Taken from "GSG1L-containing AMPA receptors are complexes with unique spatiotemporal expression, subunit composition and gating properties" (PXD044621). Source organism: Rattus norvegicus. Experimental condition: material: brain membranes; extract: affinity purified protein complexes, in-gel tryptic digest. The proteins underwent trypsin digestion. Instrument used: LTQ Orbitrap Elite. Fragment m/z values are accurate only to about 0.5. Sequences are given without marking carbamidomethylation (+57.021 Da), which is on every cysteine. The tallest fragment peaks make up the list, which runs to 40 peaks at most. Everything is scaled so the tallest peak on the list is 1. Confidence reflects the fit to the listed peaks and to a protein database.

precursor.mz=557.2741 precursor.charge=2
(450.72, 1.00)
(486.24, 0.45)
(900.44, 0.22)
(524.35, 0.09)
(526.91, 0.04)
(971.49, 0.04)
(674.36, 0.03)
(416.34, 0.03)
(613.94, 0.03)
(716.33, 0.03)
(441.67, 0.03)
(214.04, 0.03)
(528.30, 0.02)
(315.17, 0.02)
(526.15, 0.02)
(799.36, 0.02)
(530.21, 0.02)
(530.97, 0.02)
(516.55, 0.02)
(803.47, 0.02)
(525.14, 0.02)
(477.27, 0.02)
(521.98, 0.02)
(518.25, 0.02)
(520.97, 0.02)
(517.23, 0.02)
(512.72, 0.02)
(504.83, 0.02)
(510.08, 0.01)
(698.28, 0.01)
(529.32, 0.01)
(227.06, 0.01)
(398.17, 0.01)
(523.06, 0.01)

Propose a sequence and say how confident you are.
AAAPEEETPAK (0.99)

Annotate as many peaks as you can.
214.04 = b3, 315.17 = y3, 416.34 = y4, 450.72 = y8++, 486.24 = y9++, 528.30 = y5-NH3, 674.36 = y6, 698.28 = b7, 799.36 = b8, 900.44 = y8, 971.49 = y9

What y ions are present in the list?
y3, y4, y6, y8 and y9.

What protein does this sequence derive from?
Neurofilament heavy polypeptide (Nefh, P16884), residues 951 to 961.

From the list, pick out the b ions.
b3, b7 and b8.

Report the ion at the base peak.
Peak at m/z 450.72, assigned y8++: the last 8 residues (PEEETPAK), charge 2+.